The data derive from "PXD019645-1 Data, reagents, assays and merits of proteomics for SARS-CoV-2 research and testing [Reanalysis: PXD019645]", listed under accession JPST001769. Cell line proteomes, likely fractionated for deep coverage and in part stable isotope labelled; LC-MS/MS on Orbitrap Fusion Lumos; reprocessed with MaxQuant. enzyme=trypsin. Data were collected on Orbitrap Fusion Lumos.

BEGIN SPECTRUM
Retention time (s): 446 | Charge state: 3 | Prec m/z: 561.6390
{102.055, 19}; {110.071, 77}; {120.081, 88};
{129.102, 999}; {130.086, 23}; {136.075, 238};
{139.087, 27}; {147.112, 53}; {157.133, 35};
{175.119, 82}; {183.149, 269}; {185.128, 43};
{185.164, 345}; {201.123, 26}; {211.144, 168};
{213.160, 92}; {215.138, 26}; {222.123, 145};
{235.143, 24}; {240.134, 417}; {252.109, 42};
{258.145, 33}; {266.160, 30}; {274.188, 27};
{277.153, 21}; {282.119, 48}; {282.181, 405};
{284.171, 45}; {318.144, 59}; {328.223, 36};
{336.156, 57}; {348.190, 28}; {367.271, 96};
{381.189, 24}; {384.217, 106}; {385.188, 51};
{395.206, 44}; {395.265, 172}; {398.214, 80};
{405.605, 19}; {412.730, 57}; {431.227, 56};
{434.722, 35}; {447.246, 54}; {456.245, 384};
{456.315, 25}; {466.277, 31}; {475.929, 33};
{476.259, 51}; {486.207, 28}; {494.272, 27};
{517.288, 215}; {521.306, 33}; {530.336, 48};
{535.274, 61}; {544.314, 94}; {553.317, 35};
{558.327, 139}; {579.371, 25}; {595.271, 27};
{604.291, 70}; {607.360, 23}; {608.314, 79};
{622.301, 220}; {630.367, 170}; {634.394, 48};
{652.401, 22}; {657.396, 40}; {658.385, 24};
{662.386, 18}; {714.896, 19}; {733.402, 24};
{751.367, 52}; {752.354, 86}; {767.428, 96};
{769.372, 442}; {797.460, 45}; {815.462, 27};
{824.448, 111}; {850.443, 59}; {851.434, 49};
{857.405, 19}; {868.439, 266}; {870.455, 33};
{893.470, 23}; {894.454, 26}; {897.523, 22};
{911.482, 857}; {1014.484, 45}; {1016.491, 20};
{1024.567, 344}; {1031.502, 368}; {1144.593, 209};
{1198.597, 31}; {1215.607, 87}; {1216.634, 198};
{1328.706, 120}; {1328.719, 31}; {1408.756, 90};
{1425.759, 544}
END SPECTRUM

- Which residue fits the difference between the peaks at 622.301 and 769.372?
  Taking the difference yields 147.071, in agreement with phenylalanine (F), residue mass 147.068.

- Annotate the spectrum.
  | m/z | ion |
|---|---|
| 147.11 | y1 |
| 284.17 | y2 |
| 398.21 | y3 |
| 535.27 | y4 |
| 622.30 | y5 |
| 769.37 | y6 |
| 385.19 | y6^2 |
| 868.44 | y7 |
| 434.72 | y7^2 |
| 1031.50 | y8 |
| 1144.59 | y9 |
| 608.31 | y10^2 |
| 1328.71 | y11 |
| 1425.76 | y12 |
| 258.15 | b2 |
| 652.40 | b6 |
| 815.46 | b7 |
| 129.10 | y1-H2O |
| 130.09 | y1-NH3 |
| 266.16 | y2-H2O |
| 381.19 | y3-NH3 |
| 604.29 | y5-H2O |
| 751.37 | y6-H2O |
| 1014.48 | y8-NH3 |
| 1198.60 | y10-NH3 |
| 240.13 | b2-H2O |
| 521.31 | b5-H2O |
| 634.39 | b6-H2O |
| 797.46 | b7-H2O |
| 102.06 | a1 |
| 282.18 | internal PLA |
| 348.19 | internal ALY |
| 395.27 | internal PLAL |
| 486.21 | internal FSHN |
| 558.33 | internal PLALY |
| 657.40 | internal PLALYV |
| 110.07 | immonium H |
| 120.08 | immonium F |
| 136.08 | immonium Y |

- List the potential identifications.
  EKPLALYVFSHNHK
How sure: near certain, 99%

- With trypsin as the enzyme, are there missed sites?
  No missed cleavages.

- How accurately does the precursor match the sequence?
  The computed m/z is 561.6386; the error is therefore +0.7 ppm.